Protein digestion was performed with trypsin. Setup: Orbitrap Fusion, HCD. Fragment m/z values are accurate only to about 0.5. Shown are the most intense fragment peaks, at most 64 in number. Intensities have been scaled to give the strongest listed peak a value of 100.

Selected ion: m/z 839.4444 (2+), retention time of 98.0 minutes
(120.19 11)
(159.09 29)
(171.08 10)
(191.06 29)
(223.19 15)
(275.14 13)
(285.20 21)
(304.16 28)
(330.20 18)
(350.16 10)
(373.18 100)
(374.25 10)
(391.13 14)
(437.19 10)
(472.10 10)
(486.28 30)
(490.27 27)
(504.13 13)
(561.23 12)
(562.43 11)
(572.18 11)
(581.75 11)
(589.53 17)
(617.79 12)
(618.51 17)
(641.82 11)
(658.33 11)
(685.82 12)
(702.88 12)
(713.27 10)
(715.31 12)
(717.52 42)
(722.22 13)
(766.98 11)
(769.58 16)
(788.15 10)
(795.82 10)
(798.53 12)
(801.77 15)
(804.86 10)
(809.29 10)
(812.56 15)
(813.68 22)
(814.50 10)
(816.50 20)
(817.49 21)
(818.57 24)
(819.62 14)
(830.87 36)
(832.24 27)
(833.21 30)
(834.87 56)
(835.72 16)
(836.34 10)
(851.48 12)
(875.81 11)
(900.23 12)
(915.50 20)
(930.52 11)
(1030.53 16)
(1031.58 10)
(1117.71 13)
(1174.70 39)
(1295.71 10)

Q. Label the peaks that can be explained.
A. 120.19: imm. F, 191.06: b1, 275.14: y3, 304.16: b2, 373.18: b3-18, 374.25: b3-18 iso1, 391.13: b3, 486.28: b4-18, 490.27: y6, 561.23: b5, 717.52: y8, 816.50: y9, 830.87: p-18^2, 915.50: y10, 1030.53: y11, 1031.58: y11 iso1, 1117.71: y12, 1174.70: y13

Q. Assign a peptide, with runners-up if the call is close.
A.
  [Carbamyl]-FISLGSDVVVQSGAGAK (prob. 0.90)